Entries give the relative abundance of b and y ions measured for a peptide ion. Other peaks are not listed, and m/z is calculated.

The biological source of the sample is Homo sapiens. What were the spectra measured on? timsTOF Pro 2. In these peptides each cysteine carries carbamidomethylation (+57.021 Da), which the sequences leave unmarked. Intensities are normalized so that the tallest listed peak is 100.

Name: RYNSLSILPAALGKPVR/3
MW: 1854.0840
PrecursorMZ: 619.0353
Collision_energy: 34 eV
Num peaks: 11
454.787 100 y9^2
499.335 33 y4
521.247 15 b4
556.357 30 y5
669.441 52 y6
721.363 15 b6
740.478 84 y7
811.515 69 y8
834.447 37 b7
947.531 40 b8
1186.658 69 b11

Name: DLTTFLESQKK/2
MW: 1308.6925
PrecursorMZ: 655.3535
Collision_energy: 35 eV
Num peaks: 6
275.208 24 y2
490.298 42 y4
619.341 35 y5
732.425 100 y6
879.493 56 y7
980.541 26 y8

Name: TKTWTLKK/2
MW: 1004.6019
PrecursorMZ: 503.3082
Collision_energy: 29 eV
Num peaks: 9
230.150 86 b2
275.208 44 y2
489.340 58 y4
517.277 18 b4
618.325 57 b5
675.419 42 y5
776.466 52 y6
859.504 18 b7
904.561 100 y7

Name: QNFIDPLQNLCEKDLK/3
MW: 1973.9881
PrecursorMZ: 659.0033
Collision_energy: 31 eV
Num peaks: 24
243.109 13 b2
260.197 13 y2
375.224 68 y3
390.177 89 b3
503.261 13 b4
503.319 100 y4
510.263 49 y8^2
618.288 65 b5
630.834 56 y10^2
632.361 82 y5
679.361 70 y11^2
715.341 95 b6
736.874 76 y12^2
792.392 12 y6
793.416 29 y13^2
866.951 35 y14^2
905.476 50 y7
923.972 67 y15^2
956.484 12 b8
1019.519 27 y8
1147.578 35 y9
1260.662 32 y10
1357.714 15 y11
1472.741 100 y12

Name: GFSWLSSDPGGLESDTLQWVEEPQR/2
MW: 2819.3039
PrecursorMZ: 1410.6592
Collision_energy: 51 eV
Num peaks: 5
400.230 100 y3
658.315 96 y5
678.325 60 b6
880.384 70 b8
1091.479 47 b11

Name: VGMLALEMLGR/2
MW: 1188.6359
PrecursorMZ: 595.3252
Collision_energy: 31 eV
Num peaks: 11
288.138 100 b3
345.224 26 y3
401.222 71 b4
476.265 51 y4
605.308 75 y5
718.392 53 y6
789.429 85 y7
902.513 28 y8
958.510 8 b9
1033.553 9 y9
1090.575 32 y10

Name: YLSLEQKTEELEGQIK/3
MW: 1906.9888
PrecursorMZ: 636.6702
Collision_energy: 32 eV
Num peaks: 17
364.187 29 b3
388.255 40 y3
445.277 30 y4
546.782 20 b9^2
574.320 100 y5
587.819 79 y10^2
651.849 25 y11^2
687.404 24 y6
716.370 25 y12^2
772.912 60 y13^2
816.428 21 y14^2
816.446 95 y7
945.489 34 y8
1046.536 81 y9
1174.631 22 y10
1302.690 23 y11
1431.733 47 y12

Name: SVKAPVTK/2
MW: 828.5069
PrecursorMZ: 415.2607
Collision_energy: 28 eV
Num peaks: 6
248.160 50 y2
347.229 42 y3
386.240 47 b4
444.282 100 y4
515.319 56 y5
643.414 58 y6

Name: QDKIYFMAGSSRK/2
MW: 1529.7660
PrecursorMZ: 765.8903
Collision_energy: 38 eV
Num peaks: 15
244.093 45 b2
372.188 44 b3
390.246 14 y3
477.278 44 y4
485.272 27 b4
534.299 60 y5
605.337 71 y6
648.335 42 b5
736.377 100 y7
795.404 54 b6
883.445 41 y8
997.481 32 b8
1046.509 75 y9
1159.593 91 y10
1287.688 32 y11

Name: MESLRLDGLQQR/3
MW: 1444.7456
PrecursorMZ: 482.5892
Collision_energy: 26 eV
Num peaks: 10
493.281 12 y8^2
549.823 30 y9^2
572.295 15 b10^2
593.339 100 y10^2
601.342 58 y5
617.308 5 b5
657.860 36 y11^2
716.369 39 y6
829.453 19 y7
902.440 23 b8

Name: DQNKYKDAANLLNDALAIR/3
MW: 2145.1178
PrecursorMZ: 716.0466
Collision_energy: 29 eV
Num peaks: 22
359.240 11 y3
486.231 10 b4
517.749 70 b9^2
543.361 51 y5
556.825 23 y10^2
574.770 78 b10^2
631.312 41 b11^2
649.294 12 b5
658.388 48 y6
687.854 12 b12^2
744.876 23 b13^2
772.431 100 y7
885.515 20 y8
894.450 34 b16^2
952.023 20 y17^2
963.453 11 b8
986.510 28 b18^2
998.599 13 y9
1034.490 22 b9
1112.642 10 y10
1183.679 10 y11
1369.743 11 y13